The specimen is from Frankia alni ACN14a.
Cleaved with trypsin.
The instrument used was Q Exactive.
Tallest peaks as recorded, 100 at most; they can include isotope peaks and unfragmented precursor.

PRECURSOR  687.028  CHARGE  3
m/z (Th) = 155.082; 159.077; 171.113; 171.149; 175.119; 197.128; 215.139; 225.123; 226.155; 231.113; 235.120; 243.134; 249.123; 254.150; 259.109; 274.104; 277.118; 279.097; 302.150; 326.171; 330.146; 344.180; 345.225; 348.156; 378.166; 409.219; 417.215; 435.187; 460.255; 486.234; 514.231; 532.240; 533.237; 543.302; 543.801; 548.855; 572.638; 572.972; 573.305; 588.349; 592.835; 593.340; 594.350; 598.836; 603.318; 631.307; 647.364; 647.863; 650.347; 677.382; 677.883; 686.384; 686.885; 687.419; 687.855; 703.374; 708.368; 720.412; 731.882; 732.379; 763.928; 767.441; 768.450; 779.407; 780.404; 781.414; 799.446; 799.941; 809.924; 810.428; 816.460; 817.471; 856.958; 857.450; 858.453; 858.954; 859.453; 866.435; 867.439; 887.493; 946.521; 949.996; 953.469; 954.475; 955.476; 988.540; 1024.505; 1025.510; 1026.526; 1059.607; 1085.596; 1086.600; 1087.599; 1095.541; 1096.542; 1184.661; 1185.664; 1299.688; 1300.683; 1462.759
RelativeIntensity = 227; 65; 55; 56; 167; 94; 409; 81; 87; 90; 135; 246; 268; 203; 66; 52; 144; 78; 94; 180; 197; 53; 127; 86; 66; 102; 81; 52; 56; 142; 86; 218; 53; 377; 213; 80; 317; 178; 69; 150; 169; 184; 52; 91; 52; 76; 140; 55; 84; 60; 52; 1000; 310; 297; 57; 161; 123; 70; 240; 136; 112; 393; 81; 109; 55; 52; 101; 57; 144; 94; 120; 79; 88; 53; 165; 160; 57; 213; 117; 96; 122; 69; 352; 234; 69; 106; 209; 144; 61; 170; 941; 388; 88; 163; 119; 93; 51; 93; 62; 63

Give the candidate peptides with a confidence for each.
ELTPGVYDVPTAIDKDVAR
Confidence: very strong

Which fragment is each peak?
- y10+, 1085.596
- a2+, 215.139
- y10+ M+1, 1086.600
- y10++, 543.302
- y16+++, 572.638
- b2+, 243.134
- y13++, 731.882
- PGVYD internal, 532.240
- y10++ M+1, 543.801
- PGV internal, 254.150
- y11++ M+1, 593.340
- b3-H2O+, 326.171
- y16+++ M+1, 572.972
- y11++, 592.835
- y1+, 175.119
- y16++, 858.453
- y6+, 703.374
- y16++ M+1, 858.954
- y5+, 588.349
- y15++, 809.924
- y13++ M+1, 732.379
- y3+, 345.225
- y7+, 816.460
- y9+, 988.540
- y8+, 887.493
- y15++ M+1, 810.428
- y11+, 1184.661
- y12+, 1299.688
- y10+ M+2, 1087.599
- y12++, 650.347
- PGVY internal, 417.215
- b2-H2O+, 225.123
- y7+ M+1, 817.471
- PGVYDV internal, 631.307
- y16+++ M+2, 573.305
- VYD internal, 378.166
- y13+, 1462.759
- y12+ M+1, 1300.683
- y16++ M+2, 859.453
- y4+, 460.255
- b3+, 344.180
- GVYD internal, 435.187
- y11+ M+1, 1185.664